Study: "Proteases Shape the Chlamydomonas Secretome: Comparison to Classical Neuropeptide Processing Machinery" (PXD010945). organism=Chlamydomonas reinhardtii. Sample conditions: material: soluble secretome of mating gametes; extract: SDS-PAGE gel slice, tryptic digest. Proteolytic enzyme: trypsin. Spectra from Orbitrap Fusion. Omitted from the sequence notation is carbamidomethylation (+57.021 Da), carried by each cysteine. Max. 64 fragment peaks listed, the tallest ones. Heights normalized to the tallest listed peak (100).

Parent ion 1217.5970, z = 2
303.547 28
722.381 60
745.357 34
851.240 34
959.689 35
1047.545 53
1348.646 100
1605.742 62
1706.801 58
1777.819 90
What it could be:
* VTTINQATGEAGDEPLDTLGEFR | 0.90
PTMs: none | Precursor mass error: +5.5 ppm | Matched intensity: 76% | Bonds covered: 6 of 22 | Species: Chlamydomonas reinhardtii | Precursor neutral mass: 2433.179 Da | Order not fixed by the main ion series: V1-Q6, G9-A11, G12-E14, P15-D17, T18-R23
Fragment annotation: 722.381: y6; 1047.545: y9; 1348.646: y12; 1605.742: y15; 1706.801: y16; 1777.819: y17